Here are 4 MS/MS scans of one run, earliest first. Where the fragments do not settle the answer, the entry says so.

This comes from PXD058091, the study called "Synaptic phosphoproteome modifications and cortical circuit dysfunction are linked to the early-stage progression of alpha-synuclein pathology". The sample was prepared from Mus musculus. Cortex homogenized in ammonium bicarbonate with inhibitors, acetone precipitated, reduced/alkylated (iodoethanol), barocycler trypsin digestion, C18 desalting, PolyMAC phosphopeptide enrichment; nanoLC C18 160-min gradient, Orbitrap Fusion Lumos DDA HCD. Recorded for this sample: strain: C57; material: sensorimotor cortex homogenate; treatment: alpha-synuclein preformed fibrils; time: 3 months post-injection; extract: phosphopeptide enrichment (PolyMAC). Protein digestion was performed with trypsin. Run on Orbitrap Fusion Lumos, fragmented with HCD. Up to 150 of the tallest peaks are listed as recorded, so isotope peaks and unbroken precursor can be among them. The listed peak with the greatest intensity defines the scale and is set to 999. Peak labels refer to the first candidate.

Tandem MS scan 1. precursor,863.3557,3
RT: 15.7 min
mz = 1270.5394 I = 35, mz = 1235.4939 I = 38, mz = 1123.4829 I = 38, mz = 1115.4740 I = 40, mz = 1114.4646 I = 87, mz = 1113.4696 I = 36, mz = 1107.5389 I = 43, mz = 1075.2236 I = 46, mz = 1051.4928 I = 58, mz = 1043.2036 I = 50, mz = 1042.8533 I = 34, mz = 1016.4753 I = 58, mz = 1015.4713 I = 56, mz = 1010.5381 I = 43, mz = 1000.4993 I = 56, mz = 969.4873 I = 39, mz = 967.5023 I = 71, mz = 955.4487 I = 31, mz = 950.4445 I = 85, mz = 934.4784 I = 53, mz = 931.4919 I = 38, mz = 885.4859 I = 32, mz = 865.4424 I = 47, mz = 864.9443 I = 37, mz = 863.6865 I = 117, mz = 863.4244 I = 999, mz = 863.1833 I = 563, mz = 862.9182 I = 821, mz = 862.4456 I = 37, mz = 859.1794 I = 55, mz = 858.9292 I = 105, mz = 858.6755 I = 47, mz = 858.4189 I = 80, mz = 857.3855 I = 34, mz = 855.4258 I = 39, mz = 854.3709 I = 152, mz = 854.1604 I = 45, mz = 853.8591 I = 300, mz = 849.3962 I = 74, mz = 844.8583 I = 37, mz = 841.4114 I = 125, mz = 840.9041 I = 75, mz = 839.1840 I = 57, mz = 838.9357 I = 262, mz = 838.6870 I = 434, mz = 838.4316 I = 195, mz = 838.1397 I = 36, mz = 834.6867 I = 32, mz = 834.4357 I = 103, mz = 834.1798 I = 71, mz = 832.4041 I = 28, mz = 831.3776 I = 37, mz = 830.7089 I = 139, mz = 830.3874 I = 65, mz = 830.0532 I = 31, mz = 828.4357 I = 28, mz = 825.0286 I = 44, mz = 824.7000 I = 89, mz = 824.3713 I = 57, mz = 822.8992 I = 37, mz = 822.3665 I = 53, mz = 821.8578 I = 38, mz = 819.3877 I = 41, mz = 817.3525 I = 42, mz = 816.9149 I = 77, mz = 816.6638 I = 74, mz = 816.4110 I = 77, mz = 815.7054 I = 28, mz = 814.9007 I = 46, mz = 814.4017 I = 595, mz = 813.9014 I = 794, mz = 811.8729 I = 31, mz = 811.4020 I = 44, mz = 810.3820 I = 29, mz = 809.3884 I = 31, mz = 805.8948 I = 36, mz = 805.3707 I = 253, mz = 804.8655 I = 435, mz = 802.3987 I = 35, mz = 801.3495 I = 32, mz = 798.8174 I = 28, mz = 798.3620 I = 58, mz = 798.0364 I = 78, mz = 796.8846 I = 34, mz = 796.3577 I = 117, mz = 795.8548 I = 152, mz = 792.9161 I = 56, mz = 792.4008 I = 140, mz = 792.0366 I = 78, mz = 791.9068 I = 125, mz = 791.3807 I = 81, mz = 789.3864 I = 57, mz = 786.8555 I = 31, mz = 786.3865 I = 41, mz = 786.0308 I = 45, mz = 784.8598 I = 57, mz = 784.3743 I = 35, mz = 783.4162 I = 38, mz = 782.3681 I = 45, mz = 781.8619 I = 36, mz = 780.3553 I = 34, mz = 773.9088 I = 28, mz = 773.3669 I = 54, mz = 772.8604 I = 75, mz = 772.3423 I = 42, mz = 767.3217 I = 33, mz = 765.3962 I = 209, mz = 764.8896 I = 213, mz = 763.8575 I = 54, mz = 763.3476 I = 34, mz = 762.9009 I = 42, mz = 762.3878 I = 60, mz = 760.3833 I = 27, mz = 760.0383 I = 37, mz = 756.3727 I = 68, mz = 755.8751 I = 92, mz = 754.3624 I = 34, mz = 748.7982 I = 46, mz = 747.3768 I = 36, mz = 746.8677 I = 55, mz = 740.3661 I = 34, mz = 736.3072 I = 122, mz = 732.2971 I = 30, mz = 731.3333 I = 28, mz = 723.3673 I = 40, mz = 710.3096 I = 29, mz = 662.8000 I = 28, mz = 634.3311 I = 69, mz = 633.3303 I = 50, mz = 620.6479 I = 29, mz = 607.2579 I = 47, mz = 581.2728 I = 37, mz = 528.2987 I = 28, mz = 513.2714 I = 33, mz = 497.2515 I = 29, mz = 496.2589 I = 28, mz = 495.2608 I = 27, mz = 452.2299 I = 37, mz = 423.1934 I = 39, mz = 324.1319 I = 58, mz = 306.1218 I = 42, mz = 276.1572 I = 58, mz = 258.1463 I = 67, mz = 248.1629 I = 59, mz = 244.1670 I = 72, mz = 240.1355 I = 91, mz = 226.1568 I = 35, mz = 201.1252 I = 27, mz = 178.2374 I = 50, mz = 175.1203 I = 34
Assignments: y2+ = 248.1629, y5+ = 607.2579, y6+ = 736.3072, y7+ = 849.3962, y8+ = 950.4445, y9+ = 1051.4928, y7-H2O+ = 831.3776, b5-H2O+ = 496.2589, b8-NH3+ = 841.4114
Potential peptides: {"KNDGVKESSES[+79.9663]T[+79.9663]NTTIEDEDTK as its M+1 isotope": "25%", "KNDGVKESS[+79.9663]ES[+79.9663]TNTTIEDEDTK as its M+1 isotope": "20%", "KNDGVKESS[+79.9663]EST[+79.9663]NTTIEDEDTK as its M+1 isotope": "10%", "anything else": "45%"}
Too few site-determining ions to place the modification firmly.

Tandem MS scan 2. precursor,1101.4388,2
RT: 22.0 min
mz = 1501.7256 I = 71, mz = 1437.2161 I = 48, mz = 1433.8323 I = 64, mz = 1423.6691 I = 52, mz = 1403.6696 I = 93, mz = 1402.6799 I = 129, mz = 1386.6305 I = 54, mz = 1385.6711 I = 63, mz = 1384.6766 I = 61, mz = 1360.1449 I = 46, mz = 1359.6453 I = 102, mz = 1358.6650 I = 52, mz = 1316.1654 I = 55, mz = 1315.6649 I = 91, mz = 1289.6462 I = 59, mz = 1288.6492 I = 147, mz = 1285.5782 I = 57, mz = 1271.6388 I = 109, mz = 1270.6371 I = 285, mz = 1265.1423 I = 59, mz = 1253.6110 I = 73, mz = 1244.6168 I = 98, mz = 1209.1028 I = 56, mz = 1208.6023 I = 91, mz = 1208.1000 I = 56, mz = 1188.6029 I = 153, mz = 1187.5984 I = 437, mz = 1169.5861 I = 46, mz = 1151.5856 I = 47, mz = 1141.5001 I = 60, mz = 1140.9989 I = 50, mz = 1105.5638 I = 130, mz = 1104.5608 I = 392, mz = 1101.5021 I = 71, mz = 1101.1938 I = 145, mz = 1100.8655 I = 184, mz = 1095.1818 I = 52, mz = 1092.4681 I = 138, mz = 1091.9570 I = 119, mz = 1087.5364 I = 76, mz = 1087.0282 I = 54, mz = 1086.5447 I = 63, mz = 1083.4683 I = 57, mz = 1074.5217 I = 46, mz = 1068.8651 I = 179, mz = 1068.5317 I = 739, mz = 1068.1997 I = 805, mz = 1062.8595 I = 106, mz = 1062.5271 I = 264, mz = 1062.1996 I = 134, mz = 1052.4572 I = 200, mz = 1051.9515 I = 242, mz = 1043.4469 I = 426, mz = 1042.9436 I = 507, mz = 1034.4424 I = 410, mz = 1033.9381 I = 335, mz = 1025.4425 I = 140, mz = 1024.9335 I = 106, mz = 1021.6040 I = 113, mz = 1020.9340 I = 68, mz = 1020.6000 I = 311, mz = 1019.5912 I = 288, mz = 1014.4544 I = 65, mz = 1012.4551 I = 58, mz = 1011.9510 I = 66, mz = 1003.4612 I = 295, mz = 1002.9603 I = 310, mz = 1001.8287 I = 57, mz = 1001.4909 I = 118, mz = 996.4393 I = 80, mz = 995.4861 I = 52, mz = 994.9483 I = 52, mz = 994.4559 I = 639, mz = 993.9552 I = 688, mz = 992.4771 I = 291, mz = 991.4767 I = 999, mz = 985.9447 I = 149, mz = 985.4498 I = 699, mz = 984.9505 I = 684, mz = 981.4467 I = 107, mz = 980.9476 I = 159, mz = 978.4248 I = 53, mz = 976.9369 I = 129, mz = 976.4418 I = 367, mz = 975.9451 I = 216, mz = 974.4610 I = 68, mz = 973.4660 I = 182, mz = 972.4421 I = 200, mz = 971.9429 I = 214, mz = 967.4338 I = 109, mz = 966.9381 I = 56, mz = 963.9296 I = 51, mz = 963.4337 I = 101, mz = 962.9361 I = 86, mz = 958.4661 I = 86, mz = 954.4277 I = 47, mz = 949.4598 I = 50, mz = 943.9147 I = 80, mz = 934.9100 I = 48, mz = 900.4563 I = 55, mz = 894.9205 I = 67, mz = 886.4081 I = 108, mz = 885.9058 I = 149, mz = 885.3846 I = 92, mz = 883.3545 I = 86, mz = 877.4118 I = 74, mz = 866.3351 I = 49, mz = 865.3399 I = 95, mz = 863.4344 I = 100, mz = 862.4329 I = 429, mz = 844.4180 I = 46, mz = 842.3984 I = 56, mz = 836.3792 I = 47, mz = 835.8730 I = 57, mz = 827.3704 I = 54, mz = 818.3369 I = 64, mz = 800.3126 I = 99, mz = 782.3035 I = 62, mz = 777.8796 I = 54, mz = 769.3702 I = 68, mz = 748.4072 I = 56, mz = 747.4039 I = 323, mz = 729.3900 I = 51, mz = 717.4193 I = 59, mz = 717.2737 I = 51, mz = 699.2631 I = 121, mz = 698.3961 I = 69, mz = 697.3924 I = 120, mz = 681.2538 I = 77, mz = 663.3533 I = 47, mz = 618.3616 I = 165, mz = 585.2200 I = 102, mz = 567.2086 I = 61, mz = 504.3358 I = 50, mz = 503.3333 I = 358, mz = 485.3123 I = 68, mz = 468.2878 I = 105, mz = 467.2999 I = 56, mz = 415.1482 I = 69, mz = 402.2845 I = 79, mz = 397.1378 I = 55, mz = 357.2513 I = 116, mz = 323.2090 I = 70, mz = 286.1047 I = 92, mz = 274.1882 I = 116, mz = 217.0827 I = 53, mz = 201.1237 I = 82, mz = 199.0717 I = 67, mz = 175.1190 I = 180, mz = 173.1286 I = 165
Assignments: y1+ = 175.1190, y2+ = 274.1882, y3+ = 402.2845, y4+ = 503.3333, y5+ = 618.3616, y6+ = 747.4039, y7+ = 862.4329, y8+ = 991.4767, y9+ = 1104.5608, y10+ = 1285.5782, y11+ = 1386.6305, b2+ = 217.0827, y6-H2O+ = 729.3900, y7-H2O+ = 844.4180, y8-H2O+ = 973.4660, y9-H2O+ = 1086.5447, y10-H3PO4+ = 1187.5984, y11-H3PO4+ = 1288.6492, y12-H3PO4+ = 1402.6799, y14-H3PO4++ = 835.8730, y16-H3PO4++ = 943.9147, b2-H2O+ = 199.0717, b3-H2O+ = 286.1047, b4-H2O+ = 415.1482, b7-H3PO4+ = 717.2737, prec-H3PO4++ = 1051.9515, y4+ iso1 = 504.3358, y6+ iso1 = 748.4072, y14-H3PO4++ iso1 = 836.3792, y7+ iso1 = 863.4344, y8-H2O+ iso1 = 974.4610, y8+ iso1 = 992.4771, prec-H3PO4++ iso1 = 1052.4572, y9+ iso1 = 1105.5638, y10-H3PO4+ iso1 = 1188.6029, y11-H3PO4+ iso1 = 1289.6462
Potential peptides: {"ESSES[+79.9663]TNTT[+79.9663]IEDEDTKVR as its M+1 isotope": "65%", "ESSEST[+79.9663]NTT[+79.9663]IEDEDTKVR as its M+1 isotope": "30%", "ESS[+79.9663]ESTNTT[+79.9663]IEDEDTKVR as its M+1 isotope": "5%"}
Too few site-determining ions to place the modification firmly.
Organism: Mus musculus

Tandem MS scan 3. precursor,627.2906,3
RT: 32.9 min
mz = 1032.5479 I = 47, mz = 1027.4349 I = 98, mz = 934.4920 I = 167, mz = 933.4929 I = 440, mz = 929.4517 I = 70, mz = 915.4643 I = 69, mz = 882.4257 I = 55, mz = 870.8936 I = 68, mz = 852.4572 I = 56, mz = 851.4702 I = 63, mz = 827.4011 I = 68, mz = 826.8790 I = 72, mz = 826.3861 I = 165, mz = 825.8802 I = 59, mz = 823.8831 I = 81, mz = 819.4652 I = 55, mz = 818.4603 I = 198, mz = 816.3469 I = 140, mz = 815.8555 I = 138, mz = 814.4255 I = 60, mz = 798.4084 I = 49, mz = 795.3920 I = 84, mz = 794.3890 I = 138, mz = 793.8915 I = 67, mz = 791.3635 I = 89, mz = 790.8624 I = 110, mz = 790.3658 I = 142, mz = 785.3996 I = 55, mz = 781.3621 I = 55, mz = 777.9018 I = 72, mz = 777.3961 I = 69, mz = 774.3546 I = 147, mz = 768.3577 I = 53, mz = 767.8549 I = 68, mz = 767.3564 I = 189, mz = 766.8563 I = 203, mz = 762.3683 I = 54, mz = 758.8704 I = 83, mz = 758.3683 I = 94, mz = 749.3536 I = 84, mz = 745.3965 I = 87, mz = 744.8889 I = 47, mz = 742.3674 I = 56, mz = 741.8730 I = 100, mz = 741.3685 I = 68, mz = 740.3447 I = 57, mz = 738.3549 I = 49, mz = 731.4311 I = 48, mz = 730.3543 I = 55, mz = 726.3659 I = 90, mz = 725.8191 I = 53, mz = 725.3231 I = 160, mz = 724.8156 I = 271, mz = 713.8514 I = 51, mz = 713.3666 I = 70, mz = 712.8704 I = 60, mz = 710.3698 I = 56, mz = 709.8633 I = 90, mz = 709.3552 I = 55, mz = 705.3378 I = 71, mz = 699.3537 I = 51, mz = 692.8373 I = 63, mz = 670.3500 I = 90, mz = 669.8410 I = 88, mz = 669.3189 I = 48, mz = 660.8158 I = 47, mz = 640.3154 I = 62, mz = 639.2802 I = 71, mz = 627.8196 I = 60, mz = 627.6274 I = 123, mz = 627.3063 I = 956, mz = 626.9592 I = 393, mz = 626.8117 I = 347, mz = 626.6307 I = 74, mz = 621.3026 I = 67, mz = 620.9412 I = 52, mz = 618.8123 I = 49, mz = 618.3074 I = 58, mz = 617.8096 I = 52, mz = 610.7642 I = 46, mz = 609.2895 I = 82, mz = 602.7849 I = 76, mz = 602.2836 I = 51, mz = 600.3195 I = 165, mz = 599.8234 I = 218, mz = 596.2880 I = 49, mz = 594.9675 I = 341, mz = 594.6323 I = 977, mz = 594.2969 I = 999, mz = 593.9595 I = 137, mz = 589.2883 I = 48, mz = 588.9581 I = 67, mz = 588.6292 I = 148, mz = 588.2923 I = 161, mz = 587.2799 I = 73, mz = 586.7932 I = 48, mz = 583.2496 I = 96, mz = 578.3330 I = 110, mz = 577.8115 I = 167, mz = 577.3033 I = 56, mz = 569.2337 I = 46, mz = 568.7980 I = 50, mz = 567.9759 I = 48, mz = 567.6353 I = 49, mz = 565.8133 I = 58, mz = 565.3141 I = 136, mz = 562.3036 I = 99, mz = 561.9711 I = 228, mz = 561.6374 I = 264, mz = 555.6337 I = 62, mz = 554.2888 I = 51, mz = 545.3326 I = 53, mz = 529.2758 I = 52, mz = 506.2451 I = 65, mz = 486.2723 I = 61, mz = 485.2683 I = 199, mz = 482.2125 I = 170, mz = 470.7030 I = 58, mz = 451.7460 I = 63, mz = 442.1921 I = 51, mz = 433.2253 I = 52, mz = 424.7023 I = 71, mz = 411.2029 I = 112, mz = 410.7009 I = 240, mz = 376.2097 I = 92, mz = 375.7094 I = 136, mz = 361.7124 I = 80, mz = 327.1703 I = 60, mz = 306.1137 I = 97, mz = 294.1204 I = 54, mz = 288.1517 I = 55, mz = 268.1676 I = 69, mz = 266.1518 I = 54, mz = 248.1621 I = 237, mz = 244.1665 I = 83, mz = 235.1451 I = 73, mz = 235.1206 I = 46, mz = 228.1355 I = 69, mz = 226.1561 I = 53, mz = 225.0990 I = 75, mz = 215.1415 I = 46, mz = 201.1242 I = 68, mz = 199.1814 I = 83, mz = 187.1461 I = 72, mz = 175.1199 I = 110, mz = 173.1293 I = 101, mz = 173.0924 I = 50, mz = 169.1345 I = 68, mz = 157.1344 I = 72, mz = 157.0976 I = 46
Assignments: y5+ = 545.3326, y7+ = 731.4311, y8+ = 818.4603, y9+ = 933.4929, y10+ = 1032.5479, y11++ = 565.3141, y13++ = 712.8704, b2+ = 288.1517, b4+ = 583.2496, y12-H3PO4++ = 599.8234, b4-H3PO4+ = 485.2683, b7-H3PO4++ = 424.7023, b8-H3PO4++ = 482.2125, prec-H3PO4+++ = 594.2969, prec+++ = 626.9592, b4-H3PO4+ iso1 = 486.2723, y11++ iso1 = 565.8133, prec-H3PO4+++ iso1 = 594.6323, prec-H3PO4+++ iso2 = 594.9675, y12-H3PO4++ iso1 = 600.3195, y13++ iso1 = 713.3666, y8+ iso1 = 819.4652, y9+ iso1 = 934.4920
Potential peptides: {"RMS[+79.9663]KS[+79.9663]PVDSSVLEGVK as its M+1 isotope": "50%", "anything else": "50%"}

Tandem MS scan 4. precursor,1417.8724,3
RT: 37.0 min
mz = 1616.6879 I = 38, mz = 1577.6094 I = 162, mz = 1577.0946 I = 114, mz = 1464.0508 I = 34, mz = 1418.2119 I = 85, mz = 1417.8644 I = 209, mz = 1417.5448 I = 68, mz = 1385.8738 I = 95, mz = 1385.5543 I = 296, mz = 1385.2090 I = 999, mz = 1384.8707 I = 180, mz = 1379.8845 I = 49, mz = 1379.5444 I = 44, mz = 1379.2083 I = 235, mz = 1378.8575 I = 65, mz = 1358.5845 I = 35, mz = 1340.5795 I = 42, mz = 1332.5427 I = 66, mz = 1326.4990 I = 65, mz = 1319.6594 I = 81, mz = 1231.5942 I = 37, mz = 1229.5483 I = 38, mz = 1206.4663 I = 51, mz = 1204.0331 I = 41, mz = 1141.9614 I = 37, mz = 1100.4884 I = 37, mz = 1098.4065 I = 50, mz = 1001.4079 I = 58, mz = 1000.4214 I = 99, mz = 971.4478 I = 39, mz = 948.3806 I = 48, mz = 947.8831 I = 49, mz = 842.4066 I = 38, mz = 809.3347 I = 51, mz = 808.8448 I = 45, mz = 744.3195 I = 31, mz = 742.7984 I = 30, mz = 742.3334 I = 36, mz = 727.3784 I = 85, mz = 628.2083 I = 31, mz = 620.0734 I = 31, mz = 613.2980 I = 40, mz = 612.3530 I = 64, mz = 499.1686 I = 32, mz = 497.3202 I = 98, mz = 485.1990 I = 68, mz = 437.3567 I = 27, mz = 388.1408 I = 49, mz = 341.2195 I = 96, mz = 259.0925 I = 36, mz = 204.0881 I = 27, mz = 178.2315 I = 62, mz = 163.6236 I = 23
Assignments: y3+ = 341.2195, y4+ = 497.3202, y5+ = 612.3530, y6+ = 727.3784, y7+ = 842.4066, y8+ = 971.4478, y9+ = 1100.4884, y10+ = 1229.5483, y11+ = 1358.5845, y12++ = 744.3195, y13+ = 1616.6879, y13++ = 808.8448, y15++ = 947.8831, y23++ = 1464.0508, y25++ = 1577.0946, b10+ = 1098.4065, y11-H2O+ = 1340.5795, y21-NH3++ = 1326.4990, b6-H3PO4+ = 485.1990, b7-H3PO4+ = 613.2980, b8-H3PO4+ = 742.3334, b10-H3PO4+ = 1000.4214, b14-H3PO4++ = 742.7984, prec-H3PO4+++ = 1384.8707, prec+++ = 1417.5448, int(EE) = 259.0925, int(EEE) = 388.1408, y15++ iso1 = 948.3806, prec-H3PO4+++ iso1 = 1385.2090, prec-H3PO4+++ iso2 = 1385.5543, y25++ iso1 = 1577.6094
Potential peptides: {"SAAGS[+79.9663]EKEEEPEEEEEEEEEYDEEEEEEDDDRPPK as its M+1 isotope": "55%", "S[+79.9663]AAGSEKEEEPEEEEEEEEEYDEEEEEEDDDRPPK as its M+1 isotope": "45%"}
Too few site-determining ions to place the modification firmly.
Organism: Mus musculus